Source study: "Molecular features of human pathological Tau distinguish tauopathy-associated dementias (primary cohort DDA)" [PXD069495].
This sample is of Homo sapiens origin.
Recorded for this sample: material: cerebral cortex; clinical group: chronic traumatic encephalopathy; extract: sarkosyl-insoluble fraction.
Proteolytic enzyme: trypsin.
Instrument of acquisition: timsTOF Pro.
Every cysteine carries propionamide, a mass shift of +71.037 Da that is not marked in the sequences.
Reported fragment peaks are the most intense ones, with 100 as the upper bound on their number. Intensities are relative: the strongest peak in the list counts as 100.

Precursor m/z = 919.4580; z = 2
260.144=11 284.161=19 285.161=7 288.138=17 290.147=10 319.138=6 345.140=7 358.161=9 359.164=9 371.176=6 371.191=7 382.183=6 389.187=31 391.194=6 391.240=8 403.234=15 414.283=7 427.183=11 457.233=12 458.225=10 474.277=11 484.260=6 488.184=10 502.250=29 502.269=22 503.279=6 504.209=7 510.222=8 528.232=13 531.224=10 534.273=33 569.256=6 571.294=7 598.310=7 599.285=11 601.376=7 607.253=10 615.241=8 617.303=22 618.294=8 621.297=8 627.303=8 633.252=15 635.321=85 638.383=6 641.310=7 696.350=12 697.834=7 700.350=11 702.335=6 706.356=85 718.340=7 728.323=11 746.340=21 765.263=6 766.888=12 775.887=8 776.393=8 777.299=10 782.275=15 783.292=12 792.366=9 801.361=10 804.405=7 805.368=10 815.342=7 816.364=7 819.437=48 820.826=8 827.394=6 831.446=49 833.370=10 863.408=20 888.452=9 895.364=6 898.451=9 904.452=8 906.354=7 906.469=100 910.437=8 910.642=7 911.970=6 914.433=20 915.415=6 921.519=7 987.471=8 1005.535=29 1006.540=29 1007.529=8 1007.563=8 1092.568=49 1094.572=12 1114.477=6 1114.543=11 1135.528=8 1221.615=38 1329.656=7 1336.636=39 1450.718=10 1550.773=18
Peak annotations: [(260.14, "a2"), (288.14, "b2"), (290.15, "y2"), (358.16, "int LDE"), (371.18, "b3-H2O"), (389.19, "b3"), (403.23, "y3"), (474.28, "a4"), (484.26, "b4-H2O"), (502.27, "b4"), (503.28, "y9++"), (504.21, "int CTLD"), (534.27, "y4"), (599.29, "b5-H2O"), (617.30, "b5"), (618.29, "y5-NH3"), (635.32, "y5"), (706.36, "y6"), (718.34, "a6"), (728.32, "b6-H2O"), (746.34, "b6"), (766.89, "y14-H2O++"), (775.89, "y14++"), (776.39, "y14++ 13C"), (819.44, "y7"), (833.37, "b7"), (888.45, "y8-H2O"), (906.47, "y8"), (910.44, "precursor-H2O++"), (914.43, "b8-H2O"), (1005.54, "y9"), (1006.54, "y9 13C"), (1092.57, "y10"), (1114.54, "b10-H2O"), (1221.62, "y11"), (1336.64, "y12"), (1550.77, "y14")]
Matches: {"LCTLDESVSLATMIDR": "99%"}
Elemental formula: C76H132N20O28S2
Calculated monoisotopic mass: 1836.8961 Da
Error: +2.9 ppm
Taxon: Homo sapiens
Observed mass: 1836.901 Da